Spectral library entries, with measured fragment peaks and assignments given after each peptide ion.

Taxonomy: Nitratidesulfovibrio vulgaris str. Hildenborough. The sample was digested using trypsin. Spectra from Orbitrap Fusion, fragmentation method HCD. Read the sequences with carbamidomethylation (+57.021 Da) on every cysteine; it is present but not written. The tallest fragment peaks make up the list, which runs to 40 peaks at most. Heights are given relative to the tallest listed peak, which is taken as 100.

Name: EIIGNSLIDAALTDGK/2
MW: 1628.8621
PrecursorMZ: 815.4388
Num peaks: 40
171.113 8 int(IG)
173.477 50
173.486 9
197.129 12
204.135 20 y2+
215.140 100 a2+
225.125 13 b2-H2O+
243.135 70 b2+
285.157 15 int(IGN)
295.130 4
299.063 8
300.157 5 int(IDA)
300.268 4
319.162 17 y3+
338.209 10 b3-H2O+
354.179 11
355.071 15
359.029 4
371.194 4 int(IDAA)
372.190 11 int(IGNS)
420.210 35 y4+
440.251 10
468.249 5
485.275 9
533.295 30 y5+
578.298 12
579.281 5
596.307 17 b6-H2O+
604.332 26 y6+
675.369 32 y7+
790.398 74 y8+
903.481 87 y9+
1016.565 42 y10+
1085.585 4 y11-H2O+
1103.598 40 y11+
1217.642 20 y12+
1256.654 7 y13-H2O+
1257.639 15 y13-NH3+
1274.663 68 y13+
1387.748 24 y14+
ID confidence: 99%